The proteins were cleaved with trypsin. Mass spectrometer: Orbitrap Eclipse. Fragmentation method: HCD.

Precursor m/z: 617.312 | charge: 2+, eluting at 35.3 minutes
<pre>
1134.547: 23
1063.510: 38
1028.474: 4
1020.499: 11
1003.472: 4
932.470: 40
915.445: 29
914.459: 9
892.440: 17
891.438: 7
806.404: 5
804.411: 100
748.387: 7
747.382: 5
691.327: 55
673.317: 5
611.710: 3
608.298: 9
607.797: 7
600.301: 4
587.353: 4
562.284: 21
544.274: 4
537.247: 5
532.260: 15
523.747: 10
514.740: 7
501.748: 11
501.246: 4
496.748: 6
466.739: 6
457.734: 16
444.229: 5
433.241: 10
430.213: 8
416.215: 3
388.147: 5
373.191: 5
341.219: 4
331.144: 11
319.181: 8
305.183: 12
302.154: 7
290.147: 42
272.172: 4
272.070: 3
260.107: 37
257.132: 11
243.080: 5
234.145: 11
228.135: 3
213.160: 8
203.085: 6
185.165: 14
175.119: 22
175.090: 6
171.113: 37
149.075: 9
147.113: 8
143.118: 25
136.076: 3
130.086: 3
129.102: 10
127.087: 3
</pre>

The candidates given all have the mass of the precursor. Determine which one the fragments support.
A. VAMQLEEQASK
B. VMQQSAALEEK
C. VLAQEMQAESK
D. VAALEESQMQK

Answer: A

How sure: 99%
Fragment annotation: 129.102 [y1-H2O] | 130.086 [y1-NH3] | 143.118 [a2] | 147.113 [y1] | 171.113 [b2] | 175.090 [internal AM-CO] | 203.085 [internal AM] | 234.145 [y2] | 260.107 [internal MQ] | 302.154 [b3] | 305.183 [y3] | 331.144 [internal AMQ] | 373.191 [internal MQL] | 416.215 [y4-NH3] | 430.213 [b4] | 433.241 [y4] | 444.229 [internal AMQL] | 457.734 [y8-H2O++] | 466.739 [y8++] | 523.747 [y9-NH3++] | 532.260 [y9++] | 544.274 [y5-H2O] | 562.284 [y5] | 673.317 [y6-H2O] | 691.327 [y6] | 804.411 [y7] | 914.459 [y8-H2O] | 915.445 [y8-NH3] | 932.470 [y8] | 1063.510 [y9] | 1134.547 [y10]
Probable co-eluting peptide: LVQSGPLTTC[+57.0215]R/2 at m/z 616.33, with 175.119 [y1] | 213.160 [b2] | 341.219 [b3] | 537.247 [y4] | 747.382 [y6] | 891.438 [y8]